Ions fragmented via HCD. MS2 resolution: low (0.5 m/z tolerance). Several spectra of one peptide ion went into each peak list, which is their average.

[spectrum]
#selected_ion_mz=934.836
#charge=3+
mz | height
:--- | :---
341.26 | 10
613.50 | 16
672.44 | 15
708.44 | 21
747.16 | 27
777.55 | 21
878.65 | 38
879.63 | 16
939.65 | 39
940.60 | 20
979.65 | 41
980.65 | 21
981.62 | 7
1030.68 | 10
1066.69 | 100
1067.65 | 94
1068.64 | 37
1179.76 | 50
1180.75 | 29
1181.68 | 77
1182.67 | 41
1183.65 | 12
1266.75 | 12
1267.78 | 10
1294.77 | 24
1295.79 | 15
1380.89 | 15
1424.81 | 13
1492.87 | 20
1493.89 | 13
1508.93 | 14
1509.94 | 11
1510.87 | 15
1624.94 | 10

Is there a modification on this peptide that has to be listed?
None to report.

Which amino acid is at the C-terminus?
It is lysine (K).

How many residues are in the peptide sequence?
Its length is 23 residues.

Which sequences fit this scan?
LRLETYYQNIESLLSTYENIIVK, probability 0.99

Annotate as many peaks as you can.
341.26 y3-H2O; 613.50 b5; 747.16 b12-H2O^2; 878.65 y7; 879.63 y7 M+1; 939.65 b7; 940.60 b7 M+1; 979.65 y8; 980.65 y8 M+1; 1066.69 y9; 1179.76 y10; 1180.75 y10 M+1; 1181.68 b9; 1182.67 b9 M+1; 1266.75 a10; 1294.77 b10; 1295.79 b10 M+1; 1492.87 b12-H2O; 1493.89 b12-H2O M+1; 1508.93 y13; 1509.94 y13 M+1; 1510.87 b12

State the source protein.
Adenylate kinase, chloroplastic (ADK1, P43188), residues 168 to 190.

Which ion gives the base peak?
m/z 1066.69 is due to y9, that is, the last 9 residues (STYENIIVK), charge 1+.

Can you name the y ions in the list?
y7, y8, y9, y10 and y13.